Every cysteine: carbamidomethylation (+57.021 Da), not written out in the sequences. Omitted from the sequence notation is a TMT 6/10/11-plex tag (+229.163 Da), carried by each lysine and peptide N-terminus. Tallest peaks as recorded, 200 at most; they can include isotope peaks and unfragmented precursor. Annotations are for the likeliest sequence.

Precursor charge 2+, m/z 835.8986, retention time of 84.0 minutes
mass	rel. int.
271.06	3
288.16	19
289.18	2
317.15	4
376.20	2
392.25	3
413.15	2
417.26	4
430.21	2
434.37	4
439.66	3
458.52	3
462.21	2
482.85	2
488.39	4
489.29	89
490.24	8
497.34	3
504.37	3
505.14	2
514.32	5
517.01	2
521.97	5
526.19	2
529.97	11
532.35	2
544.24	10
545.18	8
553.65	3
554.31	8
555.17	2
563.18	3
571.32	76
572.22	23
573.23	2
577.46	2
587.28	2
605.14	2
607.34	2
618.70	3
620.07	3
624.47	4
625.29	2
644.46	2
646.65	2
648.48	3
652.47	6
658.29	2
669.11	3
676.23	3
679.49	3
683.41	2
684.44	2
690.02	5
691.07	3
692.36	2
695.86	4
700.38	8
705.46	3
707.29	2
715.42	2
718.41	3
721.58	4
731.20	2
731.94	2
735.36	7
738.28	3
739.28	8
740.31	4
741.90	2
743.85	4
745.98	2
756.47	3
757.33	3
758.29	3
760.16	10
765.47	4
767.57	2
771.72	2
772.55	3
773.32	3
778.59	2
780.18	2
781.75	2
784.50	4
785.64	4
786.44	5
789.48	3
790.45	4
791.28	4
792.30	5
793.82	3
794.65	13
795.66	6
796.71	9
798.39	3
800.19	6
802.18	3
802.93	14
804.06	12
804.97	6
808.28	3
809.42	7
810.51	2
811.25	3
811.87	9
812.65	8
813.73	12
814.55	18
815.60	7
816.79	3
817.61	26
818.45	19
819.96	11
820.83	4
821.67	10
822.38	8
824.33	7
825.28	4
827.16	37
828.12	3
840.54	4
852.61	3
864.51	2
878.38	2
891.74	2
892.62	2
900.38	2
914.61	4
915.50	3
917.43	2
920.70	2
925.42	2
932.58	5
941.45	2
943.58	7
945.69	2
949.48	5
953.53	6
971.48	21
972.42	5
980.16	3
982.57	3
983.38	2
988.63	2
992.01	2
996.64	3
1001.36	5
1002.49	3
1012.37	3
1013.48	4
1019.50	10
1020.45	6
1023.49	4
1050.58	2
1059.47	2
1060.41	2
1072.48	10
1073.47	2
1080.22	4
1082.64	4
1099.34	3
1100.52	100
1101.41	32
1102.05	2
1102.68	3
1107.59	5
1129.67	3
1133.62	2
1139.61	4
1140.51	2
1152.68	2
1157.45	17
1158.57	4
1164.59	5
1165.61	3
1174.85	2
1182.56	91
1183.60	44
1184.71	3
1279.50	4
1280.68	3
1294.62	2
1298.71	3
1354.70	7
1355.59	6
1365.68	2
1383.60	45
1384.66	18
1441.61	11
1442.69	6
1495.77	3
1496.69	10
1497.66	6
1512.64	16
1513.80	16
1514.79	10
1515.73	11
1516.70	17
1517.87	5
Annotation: y2 +LR at 288.16, y3 +E at 417.26, y4 +P at 514.32, y5 +G at 571.32, y6 +E at 700.38, y9 +STM at 1019.50, y10 +Y at 1182.56, b1 +S at 317.15, b3 +GD at 489.29, b5 +YS at 739.28, b7 +TM at 971.48, b8 +E at 1100.52, b9 +G at 1157.45, b11 +PE at 1383.60, b12 +L at 1496.69, y5-17 at 554.31, y10-18 at 1164.59, b6-18 at 822.38, a8 at 1072.48, prec-18^2+ at 827.16, b3 isotope at 490.24, y5-17 isotope at 555.17, y5 isotope at 572.22, b5 isotope at 740.31, b7 isotope at 972.42, y9 isotope at 1020.45, b8 isotope at 1101.41, b9 isotope at 1158.57, y10 isotope at 1183.60, b11 isotope at 1384.66, b12 isotope at 1497.66
Top hit: SGDYSTMEGPELR
Probability: 0.99
Theoretical neutral mass: 1669.7820 Da; Precursor mass error: +0.4 ppm; Explained intensity: 49%; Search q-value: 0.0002; Protein match: Rho GTPase-activating protein 39 (ARHGAP39, Q9C0H5); Organism: Homo sapiens

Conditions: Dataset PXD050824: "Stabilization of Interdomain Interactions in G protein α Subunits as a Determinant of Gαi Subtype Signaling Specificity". The analysed material came from Homo sapiens. Protein digestion was performed with trypsin. The instrument was Orbitrap Fusion, and the fragmentation method was CID. Fragment masses are of low resolution, good to about 0.5 m/z.